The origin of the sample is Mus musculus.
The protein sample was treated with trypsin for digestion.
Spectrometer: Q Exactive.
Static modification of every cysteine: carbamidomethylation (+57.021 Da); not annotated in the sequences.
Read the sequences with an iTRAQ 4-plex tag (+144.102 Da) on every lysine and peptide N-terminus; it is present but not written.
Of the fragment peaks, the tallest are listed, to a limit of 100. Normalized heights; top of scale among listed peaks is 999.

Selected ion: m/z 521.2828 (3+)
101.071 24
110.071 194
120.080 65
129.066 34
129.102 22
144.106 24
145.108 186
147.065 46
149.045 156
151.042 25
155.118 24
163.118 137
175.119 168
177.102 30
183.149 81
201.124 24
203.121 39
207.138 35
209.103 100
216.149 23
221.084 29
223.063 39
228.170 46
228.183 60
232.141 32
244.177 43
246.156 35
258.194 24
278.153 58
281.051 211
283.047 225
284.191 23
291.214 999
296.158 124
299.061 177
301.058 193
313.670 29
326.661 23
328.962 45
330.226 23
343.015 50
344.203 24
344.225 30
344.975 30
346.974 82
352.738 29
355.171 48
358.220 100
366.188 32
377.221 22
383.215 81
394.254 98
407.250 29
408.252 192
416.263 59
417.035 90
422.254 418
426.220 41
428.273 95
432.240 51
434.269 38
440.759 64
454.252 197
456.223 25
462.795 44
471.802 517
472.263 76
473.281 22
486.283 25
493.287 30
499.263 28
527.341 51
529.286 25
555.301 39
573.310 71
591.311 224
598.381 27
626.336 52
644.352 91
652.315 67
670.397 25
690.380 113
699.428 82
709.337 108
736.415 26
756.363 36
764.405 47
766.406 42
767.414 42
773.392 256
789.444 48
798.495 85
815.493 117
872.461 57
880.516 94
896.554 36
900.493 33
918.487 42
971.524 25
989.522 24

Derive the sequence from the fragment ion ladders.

Precursor at m/z 521.2828 and 3+, hence neutral mass 1560.827 Da.

The y ions, taken from the C-terminus, build up from water plus a proton (19.018):
y1 175.119: +156.101 = R
y2 246.156: +71.037 = A
y3 383.215: +137.059 = H
y4 454.252: +71.037 = A
y5 591.311: +137.059 = H
y6 690.380: +99.069 = V
y7 789.444: +99.064 = V
y8 918.487: +129.043 = E
y9 989.522: +71.035 = A
Remaining mass between the last y ion and MH+: 572.31 = a gap of unknown composition

We read the b series from the N-terminus, starting from a proton (1.007):
b1 216.149: +215.142 = A with the terminal +144.10
b2 344.203: +128.054 = Q
b3 472.263: +128.060 = Q
b4 573.310: +101.047 = T
b5 644.352: +71.042 = A
b6 773.392: +129.040 = E
b7 872.461: +99.069 = V
b8 971.524: +99.063 = V

Match = AQQTAEVVHAHAR, mass (calc.) = 1560.824 Da.

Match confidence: 99%
Peaks accounted for: y1 (175.119) | y2 (246.156) | y3 (383.215) | y4 (454.252) | y5 (591.311) | y5 2+ (296.158) | y6 (690.380) | y7 (789.444) | y8 (918.487) | y9 (989.522) | b1 (216.149) | b2 (344.203) | b3 (472.263) | b4 (573.310) | b5 (644.352) | b6 (773.392) | b7 (872.461) | b8 (971.524) | y3-NH3 (366.188) | b4-H2O (555.301) | b5-H2O (626.336) | b6-NH3 (756.363) | Q immonium (101.071) | H immonium (110.071) | whole tag (145.108)